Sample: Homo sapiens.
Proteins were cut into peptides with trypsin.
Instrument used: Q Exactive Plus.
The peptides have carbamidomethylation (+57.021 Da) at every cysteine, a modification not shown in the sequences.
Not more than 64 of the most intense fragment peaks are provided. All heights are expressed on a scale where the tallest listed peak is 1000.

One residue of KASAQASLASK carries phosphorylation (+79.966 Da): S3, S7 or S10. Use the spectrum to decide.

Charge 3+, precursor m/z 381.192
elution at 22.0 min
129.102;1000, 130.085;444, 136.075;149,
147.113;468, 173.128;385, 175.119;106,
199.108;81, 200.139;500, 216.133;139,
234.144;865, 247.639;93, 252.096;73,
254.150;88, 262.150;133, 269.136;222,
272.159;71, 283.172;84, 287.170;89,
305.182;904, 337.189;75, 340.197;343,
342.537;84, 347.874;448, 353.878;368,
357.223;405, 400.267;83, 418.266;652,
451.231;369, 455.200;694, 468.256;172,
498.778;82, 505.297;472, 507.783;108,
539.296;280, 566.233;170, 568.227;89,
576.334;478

Putting the modification on S3 matches y5 at 505.297, b5 at 566.233 and y6 at 576.334; putting it on S7 does not. y2 at 234.144, y3 at 305.182 and y4 at 418.266 will fit S3 but will not fit S10. S3 is the site: KAS(ph)AQASLASK.

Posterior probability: 99%
What each peak is: 129.102 (y1-H2O), 130.085 (y1-NH3), 147.113 (y1), 200.139 (b2), 216.133 (y2-H2O), 234.144 (y2), 254.150 (internal ASL-H2O), 272.159 (internal ASL), 287.170 (y3-H2O), 305.182 (y3), 340.197 (b4-H3PO4), 418.266 (y4), 468.256 (b5-H3PO4), 505.297 (y5), 539.296 (b6-H3PO4), 566.233 (b5), 576.334 (y6)